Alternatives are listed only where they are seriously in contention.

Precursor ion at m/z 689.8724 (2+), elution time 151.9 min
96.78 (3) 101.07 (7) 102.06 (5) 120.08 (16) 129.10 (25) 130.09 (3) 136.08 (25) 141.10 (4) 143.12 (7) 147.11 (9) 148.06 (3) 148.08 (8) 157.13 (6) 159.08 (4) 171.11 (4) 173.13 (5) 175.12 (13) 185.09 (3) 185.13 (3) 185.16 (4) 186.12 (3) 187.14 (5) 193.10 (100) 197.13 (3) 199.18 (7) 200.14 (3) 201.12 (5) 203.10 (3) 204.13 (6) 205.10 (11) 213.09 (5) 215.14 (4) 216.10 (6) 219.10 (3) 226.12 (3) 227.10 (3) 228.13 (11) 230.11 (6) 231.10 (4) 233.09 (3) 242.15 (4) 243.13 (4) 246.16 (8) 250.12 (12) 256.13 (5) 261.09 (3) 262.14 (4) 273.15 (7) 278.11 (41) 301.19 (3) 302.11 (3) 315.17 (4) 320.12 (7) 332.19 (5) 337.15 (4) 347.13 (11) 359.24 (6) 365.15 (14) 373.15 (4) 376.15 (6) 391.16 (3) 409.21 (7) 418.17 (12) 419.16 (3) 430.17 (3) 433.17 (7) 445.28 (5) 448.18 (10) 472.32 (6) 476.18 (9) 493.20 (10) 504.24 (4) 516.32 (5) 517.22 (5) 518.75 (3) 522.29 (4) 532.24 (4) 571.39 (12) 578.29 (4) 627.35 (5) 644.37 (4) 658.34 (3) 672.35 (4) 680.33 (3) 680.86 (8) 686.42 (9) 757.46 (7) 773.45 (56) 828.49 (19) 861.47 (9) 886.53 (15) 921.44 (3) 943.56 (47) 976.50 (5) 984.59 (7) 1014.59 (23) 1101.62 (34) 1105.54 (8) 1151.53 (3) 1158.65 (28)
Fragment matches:
m/z 175.12: y1 +R
m/z 246.16: y2 +A
m/z 359.24: y3 +I
m/z 472.32: y4 +L
m/z 571.39: y5 +V
m/z 686.42: y6 +D
m/z 773.45: y7 +S
m/z 886.53: y8 +I
m/z 943.56: y9 +G
m/z 1014.59: y10 +A
m/z 1101.62: y11 +S
m/z 1158.65: y12 +G
m/z 278.11: b2 +(+57.02)-YG
m/z 365.15: b3 +S
m/z 493.20: b5 +AG
m/z 347.13: b3-H2O
m/z 418.17: b4-H2O
m/z 193.10: a1
m/z 250.12: a2
m/z 337.15: a3
m/z 143.12: internal-GI-CO
m/z 157.13: internal-IA-CO
m/z 159.08: internal-SA
m/z 171.11: internal-GI
m/z 173.13: internal-IS-CO
m/z 185.13: internal-IA
m/z 201.12: internal-IS
m/z 216.10: internal-GSA
m/z 242.15: internal-AGI
m/z 136.08: immonium Y
Proposed sequence: (+57.02)-YGSAGISDVLIAR (85%)
Modifications: carbamidomethylation on the N-terminus
Molecular formula: C60H99N17O20
Calculated mass: 1377.7252 Da
Precursor error: +3.6 ppm
Cleavages seen: 12 of 12
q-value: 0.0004
Stretches of unproven order: none

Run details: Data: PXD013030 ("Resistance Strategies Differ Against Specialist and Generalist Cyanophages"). The sample: organism: Synechococcus; treatment: cyanophage infection. For digestion, trypsin was used. Fragmentation by HCD; spectra measured on Q Exactive.